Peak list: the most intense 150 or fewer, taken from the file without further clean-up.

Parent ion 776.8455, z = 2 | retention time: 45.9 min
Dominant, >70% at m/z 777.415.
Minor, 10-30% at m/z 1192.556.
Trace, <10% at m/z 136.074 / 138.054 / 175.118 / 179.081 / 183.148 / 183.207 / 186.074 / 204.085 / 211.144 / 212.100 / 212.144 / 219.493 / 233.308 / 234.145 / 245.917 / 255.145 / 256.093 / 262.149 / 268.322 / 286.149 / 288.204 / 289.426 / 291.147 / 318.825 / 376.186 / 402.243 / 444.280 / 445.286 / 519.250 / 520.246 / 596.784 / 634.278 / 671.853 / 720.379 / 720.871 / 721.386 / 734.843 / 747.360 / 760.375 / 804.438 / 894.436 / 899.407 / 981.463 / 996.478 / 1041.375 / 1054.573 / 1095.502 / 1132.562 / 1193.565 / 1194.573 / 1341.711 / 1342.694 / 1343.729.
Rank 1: GSESPNSFLDQESR [99%]
PTMs: none; Elemental formula: C63H97N19O27; Matched intensity: 21%; Bonds covered: 9 of 13; Measured neutral mass: 1551.676 Da
Fragment assignments:
m/z 175.118: y1
m/z 256.093: b3-H2O
m/z 262.149: y2
m/z 376.186: int. FLD
m/z 519.250: y4
m/z 596.784: y10(2+)
m/z 634.278: y5
m/z 747.360: y6
m/z 894.436: y7
m/z 981.463: y8
m/z 1095.502: y9
m/z 1192.556: y10
m/z 1193.565: y10 isotope
m/z 1194.573: y10 2nd isotope

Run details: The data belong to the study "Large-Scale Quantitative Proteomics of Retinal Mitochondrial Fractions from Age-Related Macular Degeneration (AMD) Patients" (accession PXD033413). Sample species: Homo sapiens. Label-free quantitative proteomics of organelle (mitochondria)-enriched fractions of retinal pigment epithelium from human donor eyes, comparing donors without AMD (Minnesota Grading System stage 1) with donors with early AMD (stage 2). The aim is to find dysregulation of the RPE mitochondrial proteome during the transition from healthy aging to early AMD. enzyme=trypsin. Note that the instrument was Orbitrap Fusion Lumos.